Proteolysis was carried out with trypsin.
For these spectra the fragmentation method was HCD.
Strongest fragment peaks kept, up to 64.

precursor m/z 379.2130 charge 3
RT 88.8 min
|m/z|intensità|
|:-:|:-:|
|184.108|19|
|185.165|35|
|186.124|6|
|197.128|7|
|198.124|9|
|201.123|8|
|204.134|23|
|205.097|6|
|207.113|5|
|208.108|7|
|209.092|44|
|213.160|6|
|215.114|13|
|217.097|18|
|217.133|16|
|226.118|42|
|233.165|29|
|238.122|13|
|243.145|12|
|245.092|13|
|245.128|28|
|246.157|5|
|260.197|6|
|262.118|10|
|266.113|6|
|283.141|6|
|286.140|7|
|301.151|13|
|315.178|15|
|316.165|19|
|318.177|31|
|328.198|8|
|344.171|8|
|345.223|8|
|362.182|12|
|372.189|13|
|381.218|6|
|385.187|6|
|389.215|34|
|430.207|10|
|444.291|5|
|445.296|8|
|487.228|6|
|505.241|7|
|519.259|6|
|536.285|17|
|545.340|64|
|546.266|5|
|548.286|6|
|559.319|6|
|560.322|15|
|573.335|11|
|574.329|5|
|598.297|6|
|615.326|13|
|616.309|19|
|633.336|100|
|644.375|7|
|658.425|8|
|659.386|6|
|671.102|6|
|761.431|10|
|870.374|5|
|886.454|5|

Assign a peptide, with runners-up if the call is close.
LFNKPFANGK - 99%

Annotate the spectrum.
186.124 = y2-H2O | 204.134 = y2 | 233.165 = a2 | 301.151 = y3-NH3 | 316.165 = int. PFA | 318.177 = y3 | 372.189 = y4-NH3 | 381.218 = y7²⁺ | 389.215 = y4 | 430.207 = int. PFAN | 487.228 = int. PFANG | 519.259 = y5-NH3 | 536.285 = y5 | 616.309 = y6-NH3 | 633.336 = y6 | 761.431 = y7